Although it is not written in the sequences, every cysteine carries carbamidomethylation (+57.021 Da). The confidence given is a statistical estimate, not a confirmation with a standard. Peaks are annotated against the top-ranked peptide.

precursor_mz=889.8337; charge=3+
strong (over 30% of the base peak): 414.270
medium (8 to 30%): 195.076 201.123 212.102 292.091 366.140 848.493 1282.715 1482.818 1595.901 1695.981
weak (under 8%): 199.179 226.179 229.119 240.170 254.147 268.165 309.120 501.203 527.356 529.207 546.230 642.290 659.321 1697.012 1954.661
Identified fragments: b2-17 195.076, int(LS) 201.123, b2 212.102, int(IPG) 268.165, b3-17 309.120, b4-17 366.140, y4 414.270, y5 527.356, b5-17 529.207, b5 546.230, b6-17 642.290, b6 659.321, y15^2 848.493, y13-17 1482.818, y15 1695.981
Assignment: NPNGYLLSLPVQELADRFIIPGIK (0.90)
Modified residues: none
Calculated monoisotopic mass: 2666.4796 Da
Mass error: -0.1 ppm
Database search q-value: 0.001
Stretches of unproven order: N1-P2, N3-Y5, L7-L9, P10-I19, P21-K24

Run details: Protease for the digest: trypsin. Acquisition instrument: Q Exactive Plus.